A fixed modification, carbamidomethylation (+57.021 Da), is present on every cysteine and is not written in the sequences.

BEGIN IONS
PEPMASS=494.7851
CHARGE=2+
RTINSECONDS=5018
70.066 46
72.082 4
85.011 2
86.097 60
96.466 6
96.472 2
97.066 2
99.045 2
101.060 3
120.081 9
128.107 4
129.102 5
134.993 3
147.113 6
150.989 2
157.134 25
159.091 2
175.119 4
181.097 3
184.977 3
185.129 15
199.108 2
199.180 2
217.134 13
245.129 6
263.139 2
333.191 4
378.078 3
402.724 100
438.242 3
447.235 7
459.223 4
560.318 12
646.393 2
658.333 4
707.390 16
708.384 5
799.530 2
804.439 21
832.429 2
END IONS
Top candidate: LAPFLNWK, low, 50%; LAPFINWK, low, 50%
Leucine and isoleucine cannot be told apart here.
Measured neutral mass: 987.556 Da
Labelled peaks (best match):
147.113 → y1
333.191 → y2
447.235 → y3
560.318 → y4
707.390 → y5
804.439 → y6
402.724 → y6++
438.242 → y7++
185.129 → b2
129.102 → y1-H2O
157.134 → a2
217.134 → int(PF-CO)
245.129 → int(PF)
658.333 → int(PFLNW)
70.066 → Imm-P
86.097 → Imm-L/I
120.081 → Imm-F
159.091 → Imm-W

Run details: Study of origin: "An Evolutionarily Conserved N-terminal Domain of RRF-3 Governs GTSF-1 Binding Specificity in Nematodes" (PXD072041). The study covers Caenorhabditis briggsae and Pristionchus pacificus. Conditions of this sample: material: whole animals (gravid adults); genotype: wild type; treatment: IgG control (rabbit IgG); time: adult; extract: immunoprecipitation. Protease: trypsin. Recorded with HCD fragmentation (instrument: Q Exactive Plus).